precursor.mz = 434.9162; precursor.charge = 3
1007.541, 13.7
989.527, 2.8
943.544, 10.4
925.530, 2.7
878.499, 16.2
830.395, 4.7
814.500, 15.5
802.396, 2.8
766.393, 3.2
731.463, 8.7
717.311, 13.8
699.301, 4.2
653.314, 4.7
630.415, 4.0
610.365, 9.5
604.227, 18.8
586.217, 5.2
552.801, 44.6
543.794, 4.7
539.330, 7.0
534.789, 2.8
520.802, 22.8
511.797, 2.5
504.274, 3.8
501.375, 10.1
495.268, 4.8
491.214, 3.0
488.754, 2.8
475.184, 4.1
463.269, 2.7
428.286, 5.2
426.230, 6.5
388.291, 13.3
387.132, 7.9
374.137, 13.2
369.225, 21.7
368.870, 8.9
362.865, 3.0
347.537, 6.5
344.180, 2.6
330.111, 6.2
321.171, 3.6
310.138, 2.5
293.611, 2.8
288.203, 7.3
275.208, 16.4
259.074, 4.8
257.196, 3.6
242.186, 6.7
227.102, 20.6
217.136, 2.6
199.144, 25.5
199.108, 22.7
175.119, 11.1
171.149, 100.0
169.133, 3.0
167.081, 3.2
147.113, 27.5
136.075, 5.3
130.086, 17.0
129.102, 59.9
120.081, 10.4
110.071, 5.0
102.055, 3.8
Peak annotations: y1+ +K (147.11); y2+ +K (275.21); y3+ +L (388.29); y4+ +I (501.38); y5+ +E (630.42); y6+ +T (731.46); y7+ +M(ox) (878.50); y8+ +E (1007.54); y8++ (504.27); y9++ +P (552.80); y9+++ (368.87); b2+ +VV (199.14); y1-H2O+ (129.10); y1-NH3+ (130.09); y2-H2O+ (257.20); y7-CH4SO+ (814.50); y8-CH4SO+ (943.54); y8-H2O+ (989.53); y8-H2O++ (495.27); y9-CH4SO++ (520.80); y9-H2O++ (543.79); a2+ (171.15); internal-PE-CO (199.11); internal-PE (227.10); internal-LK (242.19); internal-TEI (344.18); internal-PEM(ox) (374.14); internal-PEM(ox)T (475.18); internal-M(ox)TEI (491.21); internal-PEM(ox)TE (604.23); internal-PEM(ox)TEI (717.31); imm E (102.06)
Candidate: VVPEM(ox)TEILKK
Chance of being right: 99%
Mods: oxidation on M5
Molecular formula: C58H103N13O18S
Mass error: +0.2 ppm
Matched intensity: 76%
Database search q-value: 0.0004
Protein: Electron transfer flavoprotein subunit alpha, mitochondrial (ETFA, P13804)
Residues: 322-332
Taxon: Homo sapiens
Order taken from the database: none

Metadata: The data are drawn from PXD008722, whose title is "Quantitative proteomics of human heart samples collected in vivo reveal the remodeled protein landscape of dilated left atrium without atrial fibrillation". The sample material stems from Homo sapiens. Sample conditions: material: right atrium biopsy; clinical group: mitral valve regurgitation; fraction: 4. The protease here was trypsin. Spectra were acquired by HCD fragmentation; the instrument was Q Exactive.